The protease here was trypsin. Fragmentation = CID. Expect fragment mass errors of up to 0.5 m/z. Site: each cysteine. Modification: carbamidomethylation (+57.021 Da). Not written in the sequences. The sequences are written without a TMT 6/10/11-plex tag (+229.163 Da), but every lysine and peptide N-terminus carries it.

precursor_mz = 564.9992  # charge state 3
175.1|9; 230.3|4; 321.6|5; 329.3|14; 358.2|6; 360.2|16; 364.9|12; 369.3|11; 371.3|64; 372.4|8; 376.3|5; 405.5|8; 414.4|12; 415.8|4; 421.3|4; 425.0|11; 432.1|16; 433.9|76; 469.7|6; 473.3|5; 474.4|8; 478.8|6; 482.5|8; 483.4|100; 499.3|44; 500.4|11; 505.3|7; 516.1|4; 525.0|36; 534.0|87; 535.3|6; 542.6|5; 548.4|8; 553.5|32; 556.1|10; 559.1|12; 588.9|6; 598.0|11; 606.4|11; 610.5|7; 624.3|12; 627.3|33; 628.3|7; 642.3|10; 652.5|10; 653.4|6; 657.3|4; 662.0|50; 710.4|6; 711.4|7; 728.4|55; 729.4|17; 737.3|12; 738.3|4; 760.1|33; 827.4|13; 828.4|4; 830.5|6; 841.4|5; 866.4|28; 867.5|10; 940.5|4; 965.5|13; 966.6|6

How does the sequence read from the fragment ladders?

The neutral mass is 1691.976 Da for the 3+ precursor at m/z 564.9992.

y series | from C-terminus | start H2O + H+ (19.018):
y1 175.1: +156.1 = R
y3 371.3: +196.2 = a gap consistent with P + V
y4 499.3: +128.0 = Q
y5 627.3: +128.0 = Q
y6 728.4: +101.1 = T
y7 827.4: +99.0 = V
Subtract the last y ion from the whole peptide (MH+): 865.6 = residues left unassigned

b series (read from the N-terminus; start 1.007, a proton):
b1 329.3: +328.3 = V with the terminal +229.16
b? 624.3: +295.0 = residues left unassigned
b? 737.3: +113.0 = L/I
b? 866.4: +129.1 = E
b? 965.5: +99.1 = V

Reading, N- to C-terminus: V<gap 295.0>LEVTQQ<gap 196.2>R (unresolved stretches are given as masses). Mass does not tell L from I, so L stands for either.

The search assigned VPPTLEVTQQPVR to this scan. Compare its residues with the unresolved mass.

295.0: PPT, 295.153 by calculation
196.2: PV, 196.121 by calculation
The whole peptide comes to 1691.977 Da, against 1691.976 measured.

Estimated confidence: almost certain
Peak identities:
483.4 b7(2+)
534.0 b8(2+)
433.9 b6(2+)
371.3 y3
728.4 y6
662.0 b10(2+)
499.3 y4
525.0 b8-H2O(2+)
627.3 y5
760.1 b12(2+)
866.4 b6
729.4 y6 iso1
329.3 b1
827.4 y7
965.5 b7
737.3 b5
414.4 y7(2+)
559.1 precursor-H2O(3+)
624.3 b4
364.9 y6(2+)
369.3 b5(2+)
425.0 b6-H2O(2+)
500.4 y4 iso1
598.0 b9(2+)
867.5 b6 iso1
175.1 y1
372.4 y3 iso1
628.3 y5 iso1
711.4 y6-NH3
505.3 b3-H2O
478.8 y8(2+)
469.7 y8-H2O(2+)
588.9 b9-H2O(2+)
966.6 b7 iso1
535.3 y9(2+)
738.3 b5 iso1
828.4 y7 iso1